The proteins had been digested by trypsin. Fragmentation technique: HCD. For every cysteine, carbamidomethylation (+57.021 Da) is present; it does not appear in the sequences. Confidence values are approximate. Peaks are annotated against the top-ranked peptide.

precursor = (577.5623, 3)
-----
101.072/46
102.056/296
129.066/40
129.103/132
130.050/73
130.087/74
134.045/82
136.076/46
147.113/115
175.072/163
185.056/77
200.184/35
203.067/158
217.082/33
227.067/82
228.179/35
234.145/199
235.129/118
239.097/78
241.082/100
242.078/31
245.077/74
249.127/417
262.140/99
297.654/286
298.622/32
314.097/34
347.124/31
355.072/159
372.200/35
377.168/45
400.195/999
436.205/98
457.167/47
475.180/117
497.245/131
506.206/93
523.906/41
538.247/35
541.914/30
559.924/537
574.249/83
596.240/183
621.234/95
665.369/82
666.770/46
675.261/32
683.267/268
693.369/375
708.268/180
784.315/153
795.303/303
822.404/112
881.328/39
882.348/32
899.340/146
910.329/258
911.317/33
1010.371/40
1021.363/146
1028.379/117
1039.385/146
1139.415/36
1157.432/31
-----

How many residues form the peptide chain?
The peptide is 16 residues long.

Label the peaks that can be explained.
101.072 -> immonium Q, 102.056 -> immonium E, 129.103 -> y1-H2O, 130.087 -> y1-NH3, 147.113 -> y1, 175.072 -> a2, 185.056 -> b2-H2O, 203.067 -> b2, 234.145 -> y2, 242.078 -> b3-H2O, 298.622 -> y5 2+, 347.124 -> b4, 436.205 -> y4, 457.167 -> b5-H2O, 475.180 -> b5, 574.249 -> b6, 596.240 -> y5, 683.267 -> y6, 784.315 -> y7, 881.328 -> y8-H2O, 899.340 -> y8, 1010.371 -> y9-H2O, 1028.379 -> y9, 1139.415 -> y10-H2O, 1157.432 -> y10

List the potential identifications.
DSGSQVEEDTSCSDSK (prob. 99%)